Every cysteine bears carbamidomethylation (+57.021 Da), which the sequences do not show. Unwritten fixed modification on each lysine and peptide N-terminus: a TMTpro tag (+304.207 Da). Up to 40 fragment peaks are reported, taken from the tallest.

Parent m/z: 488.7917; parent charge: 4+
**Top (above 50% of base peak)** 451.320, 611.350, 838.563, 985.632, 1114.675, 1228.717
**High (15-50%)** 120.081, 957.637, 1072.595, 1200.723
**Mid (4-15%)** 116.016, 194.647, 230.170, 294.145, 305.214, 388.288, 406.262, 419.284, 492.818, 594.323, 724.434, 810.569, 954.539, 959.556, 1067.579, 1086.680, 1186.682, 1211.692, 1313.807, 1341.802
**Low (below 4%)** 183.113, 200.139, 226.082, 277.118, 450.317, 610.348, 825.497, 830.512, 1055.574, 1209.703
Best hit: TKFENLCK [0.99]
Modifications: only the fixed ones | Elemental formula: C69[13C]21H149N15[15N]6O23S | Calculated mass: 1951.1383 Da | Explained intensity: 82% | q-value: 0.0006 | Observed mass: 1951.138 Da | Order not fixed by the main ion series: none
Labelled peaks:
451.320: y1 +K
611.350: y2 +C
724.434: y3 +L
406.262: b1 +T
838.563: b2 +K
985.632: b3 +F
1114.675: b4 +E
1228.717: b5 +N
1341.802: b6 +L
594.323: y2-NH3
1211.692: b5-NH3
810.569: a2
957.637: a3
1086.680: a4
1200.723: a5
1313.807: a6
277.118: internal-FE
120.081: F immonium
305.214: whole tag

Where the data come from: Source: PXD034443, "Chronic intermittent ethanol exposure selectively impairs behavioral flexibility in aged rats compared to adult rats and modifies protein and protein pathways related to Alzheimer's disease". Taxonomy: Rattus norvegicus. Experimental condition: material: hippocampus; time: young adult (8 weeks old at start); tmt mix: ethanol gavage and water gavage rats; fraction: 15. Digested with trypsin. Mass spectrometer used: Q Exactive HF.